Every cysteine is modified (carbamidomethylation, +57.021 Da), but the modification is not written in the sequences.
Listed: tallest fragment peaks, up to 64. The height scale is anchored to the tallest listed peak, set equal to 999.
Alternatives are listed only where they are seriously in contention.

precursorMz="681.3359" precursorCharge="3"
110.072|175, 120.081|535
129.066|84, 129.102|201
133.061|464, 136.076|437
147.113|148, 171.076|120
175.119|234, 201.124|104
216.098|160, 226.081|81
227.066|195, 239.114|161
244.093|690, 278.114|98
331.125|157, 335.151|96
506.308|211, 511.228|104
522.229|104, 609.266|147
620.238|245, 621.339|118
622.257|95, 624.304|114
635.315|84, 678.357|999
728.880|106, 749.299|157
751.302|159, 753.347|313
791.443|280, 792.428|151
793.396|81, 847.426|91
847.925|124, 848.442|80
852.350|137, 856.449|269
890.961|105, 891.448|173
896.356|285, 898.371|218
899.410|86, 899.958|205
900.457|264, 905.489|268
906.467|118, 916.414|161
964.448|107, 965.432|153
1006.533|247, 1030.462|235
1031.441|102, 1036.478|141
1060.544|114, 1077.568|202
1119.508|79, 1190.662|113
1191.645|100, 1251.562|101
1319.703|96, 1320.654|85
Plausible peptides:
- DQSPASHEIATNLGDFALR [more likely than not, 70%]
- DQSPASHEIATNLGDFAIR [less likely, 30%]
Measured neutral mass: 2040.986 Da
Labelled peaks (top candidate): y1 at 175.119, y4 at 506.308, y5 at 621.339, y6 at 678.357, y7 at 791.443, y8 at 905.489, y9 at 1006.533, y10 at 1077.568, y11 at 1190.662, y12 at 1319.703, y13++ at 728.880, y16++ at 856.449, y17++ at 899.958, b2 at 244.093, b3 at 331.125, b8 at 852.350, b9 at 965.432, b10 at 1036.478, b12 at 1251.562, y10-NH3 at 1060.544, y16-H2O++ at 847.426, y16-NH3++ at 847.925, y17-H2O++ at 890.961, y17-NH3++ at 891.448, b2-H2O at 226.081, b2-NH3 at 227.066, b11-H2O at 1119.508, a2 at 216.098, int PASHE at 522.229, int PASHEI at 635.315, H immonium at 110.072, F immonium at 120.081, y17++ isotope at 900.457

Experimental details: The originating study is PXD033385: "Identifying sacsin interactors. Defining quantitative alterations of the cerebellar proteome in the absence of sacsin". The study covers Homo sapiens and Mus musculus. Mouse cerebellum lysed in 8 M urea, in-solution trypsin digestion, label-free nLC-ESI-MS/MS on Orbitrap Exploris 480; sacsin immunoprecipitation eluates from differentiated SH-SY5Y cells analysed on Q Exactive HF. Sample conditions: strain: C57BL/6; material: cerebellum; genotype: wild type; extract: whole tissue lysate (8 M urea); method: Orbitrap Exploris 480. Cleaved with trypsin. Fragmentation by HCD.